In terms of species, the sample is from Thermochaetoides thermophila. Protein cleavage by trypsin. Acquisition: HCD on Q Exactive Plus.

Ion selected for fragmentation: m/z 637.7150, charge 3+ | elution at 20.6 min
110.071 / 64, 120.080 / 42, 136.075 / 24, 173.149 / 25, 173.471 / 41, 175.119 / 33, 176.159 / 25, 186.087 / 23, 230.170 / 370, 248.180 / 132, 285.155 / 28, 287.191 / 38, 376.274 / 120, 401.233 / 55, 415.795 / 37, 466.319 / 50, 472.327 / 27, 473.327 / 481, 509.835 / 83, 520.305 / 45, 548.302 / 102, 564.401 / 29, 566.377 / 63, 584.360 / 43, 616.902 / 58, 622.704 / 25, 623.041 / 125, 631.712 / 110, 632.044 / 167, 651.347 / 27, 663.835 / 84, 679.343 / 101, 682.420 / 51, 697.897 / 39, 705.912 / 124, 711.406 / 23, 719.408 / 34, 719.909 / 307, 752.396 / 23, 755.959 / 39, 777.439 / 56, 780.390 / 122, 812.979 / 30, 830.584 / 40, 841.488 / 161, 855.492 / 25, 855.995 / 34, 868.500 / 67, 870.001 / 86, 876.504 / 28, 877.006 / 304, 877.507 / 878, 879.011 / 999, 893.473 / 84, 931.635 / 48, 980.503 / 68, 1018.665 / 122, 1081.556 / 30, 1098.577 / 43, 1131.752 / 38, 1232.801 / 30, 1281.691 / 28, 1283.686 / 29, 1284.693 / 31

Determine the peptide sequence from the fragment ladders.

A precursor at m/z 637.7150 with charge 3+ means a neutral mass of 1910.123 Da.

Stepping through the y ions from the C-terminus, beginning from water plus a proton (19.018):
y1 376.274: +357.256 = K(+229.16)
y2 473.327: +97.053 = P
y3 830.584: +357.257 = K(+229.16)
y4 931.635: +101.051 = T
y5 1018.665: +87.030 = S
y6 1131.752: +113.087 = L/I
y7 1232.801: +101.049 = T
Going from the last y ion to the whole peptide (MH+): 678.33 = a gap of unknown composition

b ions read from the N-terminal end; the starting point is a proton (1.007):
b1 287.191: +286.184 = G with the terminal +229.16
b2 401.233: +114.042 = N
b3 548.302: +147.069 = F
b4 679.343: +131.041 = M
b5 780.390: +101.047 = T
b6 893.473: +113.083 = L/I
b7 980.503: +87.030 = S
b8 1081.556: +101.053 = T
From the final b ion to the whole peptide (MH+ minus water): 811.56 = a gap of unknown composition

The spectrum is assigned to [TMT6plex]-GNFMTLSTK[TMT6plex]PK[TMT6plex], calculated mass 1910.127 Da. The steps do not tell L from I, so the letters chosen there are not shown by the ladders.

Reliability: confident
Fragment assignments: F immonium (120.080), tag ion (230.170), b1 (287.191), y1 (376.274), b2 (401.233), y3 2+ (415.795), y4 2+ (466.319), y2 (473.327), y5 2+ (509.835), a3 (520.305), b3 (548.302), y6 2+ (566.377), y7 2+ (616.902), precursor-H2O 3+ (631.712), precursor-NH3 3+ (632.044), a4 (651.347), b4 (679.343), y8 2+ (682.420), b9 2+ (719.909), a5 (752.396), y9 2+ (755.959), b5 (780.390), y10 2+ (812.979), y3 (830.584), b6 (893.473), y4 (931.635), b7 (980.503), y5 (1018.665), b8 (1081.556), y6 (1131.752), y7 (1232.801)